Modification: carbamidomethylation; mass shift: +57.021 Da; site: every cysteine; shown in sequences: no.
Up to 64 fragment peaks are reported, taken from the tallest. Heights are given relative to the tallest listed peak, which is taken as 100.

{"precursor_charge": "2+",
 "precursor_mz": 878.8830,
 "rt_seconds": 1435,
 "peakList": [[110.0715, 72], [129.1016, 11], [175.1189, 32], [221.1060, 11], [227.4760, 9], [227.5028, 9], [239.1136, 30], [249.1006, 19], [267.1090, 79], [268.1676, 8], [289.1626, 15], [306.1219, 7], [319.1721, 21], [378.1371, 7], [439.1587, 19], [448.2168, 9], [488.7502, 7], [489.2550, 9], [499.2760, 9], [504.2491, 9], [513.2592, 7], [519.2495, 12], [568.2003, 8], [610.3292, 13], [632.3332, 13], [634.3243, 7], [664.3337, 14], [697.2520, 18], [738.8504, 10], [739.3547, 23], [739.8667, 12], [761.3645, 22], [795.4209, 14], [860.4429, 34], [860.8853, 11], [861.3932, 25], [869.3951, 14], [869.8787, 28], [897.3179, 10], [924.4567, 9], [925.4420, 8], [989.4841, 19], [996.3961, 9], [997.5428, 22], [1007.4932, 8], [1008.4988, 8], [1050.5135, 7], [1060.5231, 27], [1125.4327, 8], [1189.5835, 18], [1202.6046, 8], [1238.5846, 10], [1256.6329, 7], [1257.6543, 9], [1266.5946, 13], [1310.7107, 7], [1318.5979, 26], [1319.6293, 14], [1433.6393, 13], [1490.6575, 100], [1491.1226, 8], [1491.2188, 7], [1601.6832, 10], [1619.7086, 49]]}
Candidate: HEGDEEAEVELAESGR
Probability correct: 99%
Other candidates: none close
Modifications: none
Molecular formula: C70H109N21O32
Theoretical neutral mass: 1755.7548 Da
Precursor mass error: -1.9 ppm
Explained intensity: 64%
Bond coverage: 14 of 15
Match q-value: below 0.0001
Source protein: Myosin heavy chain 14 (MYH14, A0AAA9S4Q7)
Position in protein: 159-174
What each peak is: 110.0715 immonium H, 175.1189 y1+, 239.1136 a2+, 249.1006 b2-H2O+, 267.1090 b2+, 306.1219 b3-H2O+, 319.1721 y3+, 439.1587 b4+, 448.2168 y4+, 519.2495 y5+, 568.2003 b5+, 632.3332 y6+, 697.2520 b6+, 761.3645 y7+, 860.4429 y8+, 869.8787 p-H2O++, 897.3179 b8+, 989.4841 y9+, 996.3961 b9+, 1060.5231 y10+, 1125.4327 b10+, 1189.5835 y11+, 1318.5979 y12+, 1433.6393 y13+, 1490.6575 y14+, 1601.6832 y15-H2O+, 1619.7086 y15+

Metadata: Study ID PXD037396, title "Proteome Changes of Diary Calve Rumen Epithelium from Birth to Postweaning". Species sampled: Bos taurus. Sample details: strain: Holstein; material: rumen epithelium. The proteins underwent trypsin digestion. Mass spectrometer: Q Exactive HF. Fragmentation method: HCD.